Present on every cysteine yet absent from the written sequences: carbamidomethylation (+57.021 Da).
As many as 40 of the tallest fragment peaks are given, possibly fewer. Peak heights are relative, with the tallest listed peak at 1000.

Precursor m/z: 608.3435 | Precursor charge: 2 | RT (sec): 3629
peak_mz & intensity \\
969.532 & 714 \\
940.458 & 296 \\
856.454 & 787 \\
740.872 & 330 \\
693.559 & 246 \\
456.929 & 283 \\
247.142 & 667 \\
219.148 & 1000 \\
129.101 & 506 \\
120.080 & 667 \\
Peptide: FVISSAFGFLK - weak
Neutral mass: 1214.672 Da
What each peak is: y8 (856.454); y9 (969.532); b2 (247.142); y1-H2O (129.101); a2 (219.148); immonium F (120.080)

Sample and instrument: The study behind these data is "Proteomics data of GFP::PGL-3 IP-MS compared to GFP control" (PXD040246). In terms of species, the sample is from Caenorhabditis elegans. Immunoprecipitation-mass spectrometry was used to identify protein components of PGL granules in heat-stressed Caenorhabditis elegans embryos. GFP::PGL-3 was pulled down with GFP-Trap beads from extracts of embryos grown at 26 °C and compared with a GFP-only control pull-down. Sample details: material: embryos; treatment: heat stress (26 °C); extract: GFP-Trap immunoprecipitation. The digest was prepared with trypsin. Tandem mass spectra were obtained on Orbitrap Exploris 480 by means of HCD fragmentation.